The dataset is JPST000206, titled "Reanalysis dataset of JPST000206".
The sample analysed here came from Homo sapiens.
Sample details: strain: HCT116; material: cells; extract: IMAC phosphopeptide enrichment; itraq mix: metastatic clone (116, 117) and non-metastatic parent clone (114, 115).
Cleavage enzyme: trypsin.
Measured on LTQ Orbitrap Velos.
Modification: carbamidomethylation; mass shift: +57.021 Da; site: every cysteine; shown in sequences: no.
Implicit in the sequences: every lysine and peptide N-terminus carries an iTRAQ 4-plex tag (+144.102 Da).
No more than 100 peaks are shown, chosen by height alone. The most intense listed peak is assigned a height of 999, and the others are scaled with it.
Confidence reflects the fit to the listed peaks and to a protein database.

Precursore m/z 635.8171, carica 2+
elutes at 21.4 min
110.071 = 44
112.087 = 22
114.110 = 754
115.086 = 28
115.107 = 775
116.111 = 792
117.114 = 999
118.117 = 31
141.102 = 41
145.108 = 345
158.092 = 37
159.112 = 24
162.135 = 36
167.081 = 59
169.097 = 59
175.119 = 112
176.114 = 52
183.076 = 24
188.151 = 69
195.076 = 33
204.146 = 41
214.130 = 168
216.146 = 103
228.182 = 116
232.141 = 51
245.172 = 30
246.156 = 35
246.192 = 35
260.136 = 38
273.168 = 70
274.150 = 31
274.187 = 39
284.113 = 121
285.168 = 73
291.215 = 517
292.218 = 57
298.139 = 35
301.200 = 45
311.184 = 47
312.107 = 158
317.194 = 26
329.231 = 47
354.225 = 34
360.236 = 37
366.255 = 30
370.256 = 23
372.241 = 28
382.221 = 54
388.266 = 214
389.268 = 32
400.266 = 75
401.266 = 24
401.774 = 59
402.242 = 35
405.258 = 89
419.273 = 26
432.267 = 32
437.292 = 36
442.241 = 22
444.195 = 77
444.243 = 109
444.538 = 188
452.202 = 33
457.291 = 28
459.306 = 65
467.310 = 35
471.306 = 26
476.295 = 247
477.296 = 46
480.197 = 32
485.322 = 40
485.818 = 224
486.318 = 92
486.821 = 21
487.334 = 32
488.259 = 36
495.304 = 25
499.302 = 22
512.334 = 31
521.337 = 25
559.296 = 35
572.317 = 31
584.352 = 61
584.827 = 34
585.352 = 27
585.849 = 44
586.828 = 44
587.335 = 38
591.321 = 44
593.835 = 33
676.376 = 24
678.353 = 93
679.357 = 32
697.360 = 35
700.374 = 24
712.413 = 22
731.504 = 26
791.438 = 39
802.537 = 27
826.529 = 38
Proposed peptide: S(ph)PALSDANK (very strong, 99%)
Formula: C45[13C]6H88N13[15N]2O20P
Error: -1.0 ppm
Share of listed intensity explained: 59%
Cleavages seen: 7 of 8
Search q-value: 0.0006
Protein: DNA mismatch repair protein Msh6 (MSH6, P52701)
Location: 14-22
Protein's organism: Homo sapiens
Precursor neutral mass: 1269.620 Da
Interpreted peaks: tag reporter at 114.110 | tag reporter at 115.107 | tag reporter at 116.111 | tag reporter at 117.114 | tag reporter+i at 118.117 | cleaved tag at 145.108 | y1-NH3 at 274.187 | a1 at 284.113 | y1 at 291.215 | y1+i at 292.218 | b2-H3PO4 at 311.184 | b1 at 312.107 | b3-H3PO4 at 382.221 | y2 at 405.258 | a3 at 452.202 | y3 at 476.295 | y3+i at 477.296 | b3 at 480.197 | b4-H3PO4 at 495.304 | prec-H3PO4²⁺ at 586.828 | prec-H3PO4²⁺+i at 587.335 | y4 at 591.321 | y5 at 678.353 | y5+i at 679.357 | b6-H3PO4 at 697.360 | y6 at 791.438